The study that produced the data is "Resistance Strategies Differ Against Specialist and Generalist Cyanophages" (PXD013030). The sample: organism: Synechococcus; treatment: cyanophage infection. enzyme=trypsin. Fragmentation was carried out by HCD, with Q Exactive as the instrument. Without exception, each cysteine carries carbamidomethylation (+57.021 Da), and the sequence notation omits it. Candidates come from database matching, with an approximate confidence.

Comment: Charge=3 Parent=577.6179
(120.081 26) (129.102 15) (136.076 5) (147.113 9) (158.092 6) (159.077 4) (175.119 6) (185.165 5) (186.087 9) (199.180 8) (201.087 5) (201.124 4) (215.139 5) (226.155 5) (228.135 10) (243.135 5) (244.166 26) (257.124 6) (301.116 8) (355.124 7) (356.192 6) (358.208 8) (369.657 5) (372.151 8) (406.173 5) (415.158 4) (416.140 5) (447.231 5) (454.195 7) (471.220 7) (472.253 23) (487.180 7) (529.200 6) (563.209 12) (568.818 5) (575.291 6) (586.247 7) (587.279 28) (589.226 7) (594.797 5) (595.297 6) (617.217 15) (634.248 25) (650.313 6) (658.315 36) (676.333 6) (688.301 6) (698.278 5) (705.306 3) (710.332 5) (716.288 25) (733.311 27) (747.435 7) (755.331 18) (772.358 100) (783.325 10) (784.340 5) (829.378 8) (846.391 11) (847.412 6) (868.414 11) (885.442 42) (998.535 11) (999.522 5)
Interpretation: FDDNAAVIINADNNPK
Match confidence: high
Other candidates: none
Elemental formula: C74H115N21O27
Calculated monoisotopic mass: 1729.8271 Da
Error: +2.7 ppm
Matched intensity: 73%
Bonds covered: 11 of 15
Residues whose order the peaks leave open: F1-A5
Matched peaks: 147.113 y1; 244.166 y2; 358.208 y3; 472.253 y4; 587.279 y5; 658.315 y6; 772.358 y7; 885.442 y8; 998.535 y9; 563.209 b5; 634.248 b6; 733.311 b7; 846.391 b8; 129.102 y1-H2O; 226.155 y2-H2O; 755.331 y7-NH3; 868.414 y8-NH3; 617.217 b6-NH3; 716.288 b7-NH3; 829.378 b8-NH3; 158.092 int NA-CO; 186.087 int NA; 228.135 int IN; 257.124 int NAA; 301.116 int DNA; 356.192 int NAAV; 372.151 int DNAA; 415.158 int NADN; 416.140 int DDNA; 120.081 immonium F